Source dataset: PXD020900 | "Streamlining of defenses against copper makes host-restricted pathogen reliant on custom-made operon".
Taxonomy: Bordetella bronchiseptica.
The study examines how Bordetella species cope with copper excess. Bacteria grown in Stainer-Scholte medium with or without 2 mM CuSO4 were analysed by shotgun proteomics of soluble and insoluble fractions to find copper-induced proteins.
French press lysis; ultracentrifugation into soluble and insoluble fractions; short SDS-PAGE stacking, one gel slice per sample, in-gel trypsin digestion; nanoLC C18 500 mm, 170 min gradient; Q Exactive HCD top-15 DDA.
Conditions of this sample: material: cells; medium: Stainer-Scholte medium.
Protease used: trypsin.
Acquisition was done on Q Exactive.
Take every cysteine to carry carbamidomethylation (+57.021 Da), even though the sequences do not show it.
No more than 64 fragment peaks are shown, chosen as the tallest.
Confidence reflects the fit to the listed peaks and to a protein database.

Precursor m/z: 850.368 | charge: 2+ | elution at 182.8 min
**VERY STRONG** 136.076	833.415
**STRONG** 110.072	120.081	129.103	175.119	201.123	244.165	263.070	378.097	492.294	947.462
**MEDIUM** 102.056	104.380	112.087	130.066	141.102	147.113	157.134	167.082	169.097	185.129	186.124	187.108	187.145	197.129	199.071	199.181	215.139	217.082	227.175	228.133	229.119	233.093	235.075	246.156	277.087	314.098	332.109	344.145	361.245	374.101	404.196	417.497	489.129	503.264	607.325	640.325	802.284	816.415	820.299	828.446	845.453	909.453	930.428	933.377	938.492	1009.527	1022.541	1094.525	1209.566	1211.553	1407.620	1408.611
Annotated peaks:
102.056: E immonium
112.087: R-NH3 immonium
120.081: F immonium
175.119: y1
201.123: a2
229.119: b2
246.156: y2
344.145: b3
378.097: internal DM(+15.99)D
492.294: y4
607.325: y5
833.415: y7
930.428: y8-NH3
947.462: y8
1094.525: y9
1209.566: y10
1407.620: y12-CH4SO
1408.611: y12-CH4SO 13C
Ranked matches:
1. VEDM(+15.99)DFNPEDFVAR (confident, 99%)
Modified residues: oxidation on M4
Elemental formula: C73H106N18O27S
Theoretical neutral mass: 1698.7196 Da
Share of listed intensity explained: 45%
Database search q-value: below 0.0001
Protein match: Methionine--tRNA ligase (metG, Q7WP45)
Position in protein: 377-390
Organism: Bordetella bronchiseptica
Precursor neutral mass: 1698.721 Da
Stretches of unproven order: V1-E2, P8-E9, F11-V12